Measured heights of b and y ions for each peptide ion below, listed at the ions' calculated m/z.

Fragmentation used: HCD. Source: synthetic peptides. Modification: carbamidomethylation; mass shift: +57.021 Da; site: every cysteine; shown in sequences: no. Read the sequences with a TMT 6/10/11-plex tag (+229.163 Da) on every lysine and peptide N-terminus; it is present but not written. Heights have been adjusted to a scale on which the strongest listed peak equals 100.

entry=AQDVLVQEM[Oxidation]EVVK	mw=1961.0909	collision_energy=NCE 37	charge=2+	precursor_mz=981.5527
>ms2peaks
m/z 301.207 (I 21) b1
m/z 376.276 (I 51) y1
m/z 429.266 (I 15) b2
m/z 475.344 (I 28) y2
m/z 544.293 (I 100) b3
m/z 574.413 (I 15) y3
m/z 643.361 (I 49) b4
m/z 703.455 (I 9) y4
m/z 756.445 (I 56) b5
m/z 855.514 (I 34) b6
m/z 979.533 (I 1) y6
m/z 983.572 (I 14) b7
m/z 1107.592 (I 2) y7
m/z 1112.615 (I 10) b8

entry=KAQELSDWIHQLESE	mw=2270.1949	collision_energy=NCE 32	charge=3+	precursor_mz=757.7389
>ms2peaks
m/z 148.060 (I 4) y1
m/z 235.092 (I 9) y2
m/z 294.218 (I 1) b1^2+
m/z 329.736 (I 1) b2^2+
m/z 364.135 (I 1) y3
m/z 393.766 (I 4) b3^2+
m/z 458.287 (I 12) b4^2+
m/z 477.219 (I 1) y4
m/z 514.829 (I 8) b5^2+
m/z 558.345 (I 6) b6^2+
m/z 605.278 (I 5) y5
m/z 615.858 (I 100) b7^2+
m/z 708.898 (I 75) b8^2+
m/z 742.337 (I 10) y6
m/z 765.440 (I 78) b9^2+
m/z 833.969 (I 17) b10^2+
m/z 897.999 (I 4) b11^2+
m/z 1041.500 (I 1) y8
m/z 1230.709 (I 3) b7
m/z 1416.789 (I 1) b8
m/z 1529.873 (I 3) b9

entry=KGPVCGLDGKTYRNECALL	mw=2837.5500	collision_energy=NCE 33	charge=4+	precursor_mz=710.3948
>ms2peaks
m/z 132.102 (I 10) y1
m/z 245.186 (I 13) y2
m/z 294.218 (I 10) b1^2+
m/z 322.728 (I 12) b2^2+
m/z 371.255 (I 4) b3^2+
m/z 420.789 (I 14) b4^2+
m/z 500.804 (I 7) b5^2+
m/z 529.315 (I 11) b6^2+
m/z 567.343 (I 9) b10^3+
m/z 585.857 (I 9) b7^2+
m/z 587.428 (I 5) b1
m/z 601.025 (I 10) b11^3+
m/z 643.371 (I 100) b8^2+
m/z 655.380 (I 11) b12^3+
m/z 707.413 (I 5) b13^3+
m/z 777.419 (I 84) y11^2+
m/z 788.442 (I 7) b15^3+
m/z 841.785 (I 19) b16^3+
m/z 865.464 (I 34) b17^3+
m/z 903.159 (I 5) b18^3+
m/z 1000.001 (I 11) y15^2+
m/z 1126.572 (I 7) y18^2+
m/z 1285.734 (I 4) b8

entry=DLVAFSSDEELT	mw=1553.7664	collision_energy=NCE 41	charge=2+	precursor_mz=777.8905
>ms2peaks
m/z 120.066 (I 4) y1
m/z 233.150 (I 4) y2
m/z 345.197 (I 25) b1
m/z 458.281 (I 43) b2
m/z 557.350 (I 76) b3
m/z 628.387 (I 100) b4
m/z 775.455 (I 39) b5
m/z 862.487 (I 12) b6
m/z 949.519 (I 5) b7
m/z 1064.546 (I 23) b8
m/z 1193.589 (I 11) b9

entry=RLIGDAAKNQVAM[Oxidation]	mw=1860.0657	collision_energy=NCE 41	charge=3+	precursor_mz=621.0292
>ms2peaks
m/z 166.053 (I 44) y1
m/z 193.639 (I 6) b1^2+
m/z 237.090 (I 27) y2
m/z 250.181 (I 3) b2^2+
m/z 306.723 (I 3) b3^2+
m/z 335.234 (I 2) b4^2+
m/z 386.271 (I 10) b1
m/z 392.748 (I 100) b5^2+
m/z 428.266 (I 8) b6^2+
m/z 463.785 (I 6) b7^2+
m/z 612.439 (I 2) b3
m/z 642.414 (I 14) b8^2+
m/z 699.435 (I 33) b9^2+
m/z 763.464 (I 26) b10^2+
m/z 784.488 (I 29) b5
m/z 812.999 (I 5) b11^2+
m/z 855.525 (I 5) b6
m/z 926.562 (I 6) b7

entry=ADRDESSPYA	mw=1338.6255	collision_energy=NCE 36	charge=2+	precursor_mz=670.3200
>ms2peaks
m/z 253.118 (I 37) y2
m/z 301.207 (I 12) b1
m/z 350.171 (I 100) y3
m/z 408.706 (I 45) b5^2+
m/z 416.234 (I 34) b2
m/z 437.203 (I 8) y4
m/z 452.222 (I 28) b6^2+
m/z 495.738 (I 67) b7^2+
m/z 544.265 (I 55) b8^2+
m/z 572.335 (I 7) b3
m/z 625.796 (I 100) b9^2+
m/z 687.362 (I 15) b4
m/z 816.405 (I 11) b5
m/z 903.437 (I 13) b6
m/z 924.406 (I 16) y8
m/z 990.469 (I 37) b7

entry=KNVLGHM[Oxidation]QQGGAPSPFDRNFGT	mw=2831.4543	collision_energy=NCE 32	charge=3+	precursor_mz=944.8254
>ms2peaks
m/z 400.773 (I 22) b3^2+
m/z 457.315 (I 30) b4^2+
m/z 485.826 (I 22) b5^2+
m/z 554.356 (I 100) b6^2+
m/z 587.428 (I 9) b1
m/z 594.299 (I 52) y5
m/z 627.873 (I 43) b7^2+
m/z 691.903 (I 35) b8^2+
m/z 701.471 (I 9) b2
m/z 709.326 (I 13) y6
m/z 755.932 (I 35) b9^2+
m/z 784.443 (I 26) b10^2+
m/z 800.539 (I 17) b3
m/z 812.953 (I 26) b11^2+
m/z 848.472 (I 78) b12^2+
m/z 913.624 (I 22) b4
m/z 940.514 (I 13) b14^2+
m/z 953.448 (I 26) y8
m/z 970.645 (I 26) b5
m/z 1107.704 (I 13) b6
m/z 1120.088 (I 9) b17^2+
m/z 1137.532 (I 87) y10
m/z 1208.569 (I 9) y11
m/z 1265.591 (I 22) y12
m/z 1322.612 (I 48) y13
m/z 1450.671 (I 13) y14
m/z 1578.729 (I 9) y15

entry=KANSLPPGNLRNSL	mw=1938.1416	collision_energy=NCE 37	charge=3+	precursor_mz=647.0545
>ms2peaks
m/z 132.102 (I 2) y1
m/z 219.134 (I 3) y2
m/z 294.218 (I 6) b1^2+
m/z 329.736 (I 5) b2^2+
m/z 386.758 (I 36) b3^2+
m/z 430.274 (I 100) b4^2+
m/z 435.743 (I 16) y8^2+
m/z 484.270 (I 30) y9^2+
m/z 486.816 (I 71) b5^2+
m/z 489.278 (I 2) y4
m/z 535.342 (I 6) b6^2+
m/z 587.428 (I 5) b1
m/z 602.362 (I 2) y5
m/z 612.379 (I 4) b8^2+
m/z 658.465 (I 1) b2
m/z 669.401 (I 10) b9^2+
m/z 716.405 (I 2) y6
m/z 725.943 (I 3) b10^2+
m/z 772.508 (I 6) b3
m/z 773.426 (I 9) y7
m/z 859.540 (I 15) b4
m/z 870.479 (I 45) y8
m/z 967.532 (I 69) y9
m/z 972.624 (I 13) b5
m/z 1080.616 (I 4) y10
m/z 1167.648 (I 3) y11
m/z 1281.691 (I 2) y12
m/z 1352.728 (I 2) y13

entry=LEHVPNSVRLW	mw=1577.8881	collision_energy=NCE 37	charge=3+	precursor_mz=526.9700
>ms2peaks
m/z 205.097 (I 3) y1
m/z 305.182 (I 31) b3^2+
m/z 318.181 (I 1) y2
m/z 343.254 (I 10) b1
m/z 354.716 (I 2) b4^2+
m/z 436.243 (I 7) y7^2+
m/z 472.297 (I 91) b2
m/z 474.282 (I 5) y3
m/z 554.307 (I 6) y9^2+
m/z 573.351 (I 5) y4
m/z 609.356 (I 100) b3
m/z 660.383 (I 31) y5
m/z 708.424 (I 13) b4
m/z 774.426 (I 37) y6
m/z 871.478 (I 88) y7
m/z 970.547 (I 2) y8

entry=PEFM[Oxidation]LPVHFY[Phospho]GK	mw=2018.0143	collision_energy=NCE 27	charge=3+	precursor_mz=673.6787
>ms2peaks
m/z 376.276 (I 15) y1
m/z 412.201 (I 17) y4^2+
m/z 433.297 (I 12) y2
m/z 456.266 (I 5) b2
m/z 480.731 (I 100) y5^2+
m/z 578.791 (I 59) y7^2+
m/z 598.820 (I 48) b8^2+
m/z 635.333 (I 7) y8^2+
m/z 672.355 (I 17) b9^2+
m/z 676.327 (I 28) y3
m/z 750.369 (I 11) b4
m/z 782.385 (I 5) y10^2+
m/z 793.869 (I 10) b10^2+
m/z 823.395 (I 41) y4
m/z 863.453 (I 20) b5
m/z 1059.575 (I 34) b7

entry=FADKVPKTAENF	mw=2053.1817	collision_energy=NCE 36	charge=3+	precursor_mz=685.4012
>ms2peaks
m/z 166.086 (I 8) y1
m/z 280.129 (I 9) y2
m/z 377.239 (I 24) b1
m/z 448.276 (I 15) b2
m/z 460.784 (I 47) b4^2+
m/z 510.318 (I 77) b5^2+
m/z 518.287 (I 3) y7^2+
m/z 563.303 (I 100) b3
m/z 737.473 (I 8) b7^2+
m/z 746.450 (I 85) y9^2+
m/z 787.997 (I 4) b8^2+
m/z 803.964 (I 8) y10^2+
m/z 823.516 (I 6) b9^2+
m/z 839.482 (I 24) y11^2+
m/z 888.037 (I 5) b10^2+
m/z 920.561 (I 9) b4
m/z 945.059 (I 3) b11^2+
m/z 1019.629 (I 14) b5
m/z 1035.567 (I 57) y7
m/z 1134.636 (I 8) y8